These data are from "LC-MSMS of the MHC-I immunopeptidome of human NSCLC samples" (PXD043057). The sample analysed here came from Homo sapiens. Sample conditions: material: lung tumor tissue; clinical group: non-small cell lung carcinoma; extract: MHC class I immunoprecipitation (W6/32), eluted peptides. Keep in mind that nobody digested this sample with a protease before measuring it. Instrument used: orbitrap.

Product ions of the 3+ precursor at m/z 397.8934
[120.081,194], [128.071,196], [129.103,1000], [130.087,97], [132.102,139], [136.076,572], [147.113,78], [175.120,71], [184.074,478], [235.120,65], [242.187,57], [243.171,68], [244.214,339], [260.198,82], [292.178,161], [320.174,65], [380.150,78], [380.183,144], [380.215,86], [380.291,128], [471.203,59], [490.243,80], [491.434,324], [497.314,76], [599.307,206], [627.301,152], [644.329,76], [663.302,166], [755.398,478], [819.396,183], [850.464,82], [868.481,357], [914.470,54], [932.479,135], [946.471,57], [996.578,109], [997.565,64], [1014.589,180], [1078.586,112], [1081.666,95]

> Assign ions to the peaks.
y1 = 132.102, y2 = 260.198, b2 = 320.174, b6 = 819.396, b7 = 932.479, y2-H2O = 242.187, y2-NH3 = 243.171, b4-CH4SO = 490.243, b5-CH4SO = 627.301, b6-CH4SO = 755.398, b7-CH4SO = 868.481, b7-H2O = 914.470, b8-CH4SO = 996.578, a2 = 292.178, imm. Y = 136.076

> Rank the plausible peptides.
RYM[Oxidation]SHKLKI (very strong)

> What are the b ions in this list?
b2, b6 and b7.

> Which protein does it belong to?
Guanylate-binding protein 3 (GBP3, Q9H0R5), residues 587 to 595.

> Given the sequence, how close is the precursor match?
The calculated m/z equals 397.8937; accordingly, the error equals -0.9 ppm.